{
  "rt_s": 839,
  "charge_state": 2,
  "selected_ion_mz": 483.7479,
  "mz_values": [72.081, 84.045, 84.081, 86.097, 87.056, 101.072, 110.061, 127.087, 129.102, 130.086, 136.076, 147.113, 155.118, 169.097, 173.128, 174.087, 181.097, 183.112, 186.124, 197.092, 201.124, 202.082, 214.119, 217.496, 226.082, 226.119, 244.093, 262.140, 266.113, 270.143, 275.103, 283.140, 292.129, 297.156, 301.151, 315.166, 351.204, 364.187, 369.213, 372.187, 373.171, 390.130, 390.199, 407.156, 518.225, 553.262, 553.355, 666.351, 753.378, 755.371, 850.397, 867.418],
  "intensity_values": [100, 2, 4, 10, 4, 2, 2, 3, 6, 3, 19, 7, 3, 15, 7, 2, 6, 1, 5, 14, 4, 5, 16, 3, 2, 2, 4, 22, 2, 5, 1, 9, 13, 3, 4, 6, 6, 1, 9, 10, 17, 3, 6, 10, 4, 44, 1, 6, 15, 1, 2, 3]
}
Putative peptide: VNSIYQDK (prob. 99%)
Chemical formula: C42H67N11O15; Monoisotopic mass: 965.4818 Da; Precursor mass error: -0.6 ppm; Bond coverage: 7 of 7; Taxon: Mus musculus; Order taken from the database: none
Peak labels: 72.081: imm. V | 553.262: y4 | 262.140: y2 | 136.076: imm. Y | 373.171: y3-NH3 | 214.119: b2 | 753.378: y6 | 197.092: b2-NH3 | 292.129: int(YQ) | 407.156: int(YQD) | 372.187: y3-H2O | 86.097: imm. L/I | 283.140: b3-H2O | 173.128: int(SI-CO) | 147.113: y1 | 390.199: y3 | 129.102: y1-H2O | 315.166: int(NSI) | 666.351: y5 | 186.124: a2 | 202.082: int(NS) | 84.081: imm. K-NH3 | 87.056: imm. N | 244.093: int(QD) | 201.124: int(SI) | 301.151: b3 | 130.086: y1-NH3 | 867.418: y7 | 297.156: int(NSI-H2O) | 174.087: int(NS-CO) | 101.072: imm. Q | 84.045: imm. Q-NH3 | 850.397: y7-NH3 | 183.112: int(SI-H2O) | 364.187: int(SIY)

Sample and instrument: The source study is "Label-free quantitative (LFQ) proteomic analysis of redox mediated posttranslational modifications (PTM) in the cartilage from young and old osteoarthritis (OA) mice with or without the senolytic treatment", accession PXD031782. Sample: Mus musculus. The study asks whether intra-articular senolytic treatment (UBX0101, a p53/MDM2 interaction inhibitor) changes oxidative post-translational modifications (advanced glycation and lipoxidation end products) and protein abundance in knee joint cartilage of young and aged mice with surgically induced osteoarthritis. Young (10 week) and aged (19 month) male mice received anterior cruciate ligament transection and then vehicle or UBX0101 injections, and cartilage proteins were analysed by label-free proteomics. Conditions of this sample: strain: C57BL/6; material: knee joint cartilage; health: osteoarthritis (anterior cruciate ligament transection). The protein sample was treated with trypsin for digestion. Spectra from Q Exactive HF.